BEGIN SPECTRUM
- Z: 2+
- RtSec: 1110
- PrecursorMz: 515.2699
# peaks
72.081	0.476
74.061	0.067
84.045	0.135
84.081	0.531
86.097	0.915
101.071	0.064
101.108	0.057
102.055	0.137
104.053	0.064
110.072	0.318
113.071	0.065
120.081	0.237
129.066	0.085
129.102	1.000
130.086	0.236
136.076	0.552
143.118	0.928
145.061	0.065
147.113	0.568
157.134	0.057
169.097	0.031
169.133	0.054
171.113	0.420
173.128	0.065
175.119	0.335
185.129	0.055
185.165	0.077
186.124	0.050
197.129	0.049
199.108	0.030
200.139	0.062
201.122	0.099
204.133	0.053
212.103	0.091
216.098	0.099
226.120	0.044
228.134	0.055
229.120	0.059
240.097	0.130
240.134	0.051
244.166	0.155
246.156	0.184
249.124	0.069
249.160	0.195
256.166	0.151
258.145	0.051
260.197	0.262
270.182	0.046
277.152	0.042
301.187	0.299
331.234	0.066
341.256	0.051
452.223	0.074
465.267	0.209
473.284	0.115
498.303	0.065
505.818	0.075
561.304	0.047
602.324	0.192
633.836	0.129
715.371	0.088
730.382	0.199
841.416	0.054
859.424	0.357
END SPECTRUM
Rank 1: AVEQENLAR
Probability: 99%
PTMs: none; Molecular formula: C42H72N14O16; Precursor error: +0.2 ppm; Share of listed intensity explained: 39%; Bonds covered: 6 of 8; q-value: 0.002; Precursor neutral mass: 1028.525 Da; Residues the ladder does not order: A1-V2, N6-L7
Ion assignments: 175.119 is y1; 246.156 is y2; 473.284 is y4; 602.324 is y5; 730.382 is y6; 859.424 is y7; 171.113 is b2; 841.416 is y7-H2O; 143.118 is a2; 72.081 is imm V; 84.045 is imm E-H2O; 86.097 is imm L/I; 101.071 is imm Q; 102.055 is imm E

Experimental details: The sample was digested using trypsin.